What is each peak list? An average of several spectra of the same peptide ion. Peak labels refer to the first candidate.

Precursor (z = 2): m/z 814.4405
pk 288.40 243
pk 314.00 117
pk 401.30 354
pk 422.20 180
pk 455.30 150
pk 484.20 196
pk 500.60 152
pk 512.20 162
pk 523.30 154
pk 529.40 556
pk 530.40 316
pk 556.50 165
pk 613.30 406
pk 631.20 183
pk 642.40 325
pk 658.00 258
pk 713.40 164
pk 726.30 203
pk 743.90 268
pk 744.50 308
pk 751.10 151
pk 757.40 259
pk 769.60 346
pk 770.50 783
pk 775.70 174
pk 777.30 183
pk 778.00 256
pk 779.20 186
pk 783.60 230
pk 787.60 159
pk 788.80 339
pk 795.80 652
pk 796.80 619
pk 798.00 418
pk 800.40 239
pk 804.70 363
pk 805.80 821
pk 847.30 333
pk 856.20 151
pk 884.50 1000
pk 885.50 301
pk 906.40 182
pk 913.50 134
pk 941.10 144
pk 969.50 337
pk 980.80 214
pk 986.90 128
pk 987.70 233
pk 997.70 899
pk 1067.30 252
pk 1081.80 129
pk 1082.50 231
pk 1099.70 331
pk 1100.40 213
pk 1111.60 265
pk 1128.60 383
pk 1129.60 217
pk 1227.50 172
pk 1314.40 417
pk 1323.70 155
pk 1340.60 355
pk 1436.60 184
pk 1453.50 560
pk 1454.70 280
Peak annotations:
mz,ion
288.40,y2
314.00,b5
401.30,y3
529.40,y4
613.30,b7-18
631.20,b7
642.40,y5
658.00,y11^2
713.40,y6
726.30,b8-18
744.50,b8
757.40,y14^2
770.50,y7
805.80,p-18^2
884.50,y8
885.50,y8+i
997.70,y9
1082.50,b12-17
1099.70,b12
1111.60,y10-17
1128.60,y10
1129.60,y10+i
1227.50,b13
1314.40,y11
1323.70,b14-17
1340.60,b14
1436.60,b15-17
Proposed peptide: GGAGAWMLNGALQILR (99%)
Chemical formula: C72H118N22O19S
Share of listed intensity explained: 51%
Source protein: Fatty acid synthase subunit alpha (fas2, Q10289)
Protein's organism: Schizosaccharomyces pombe

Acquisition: Organism(s): Schizosaccharomyces pombe. Peptide fragmentation: CID. Fragment masses are of low resolution, good to about 0.5 m/z.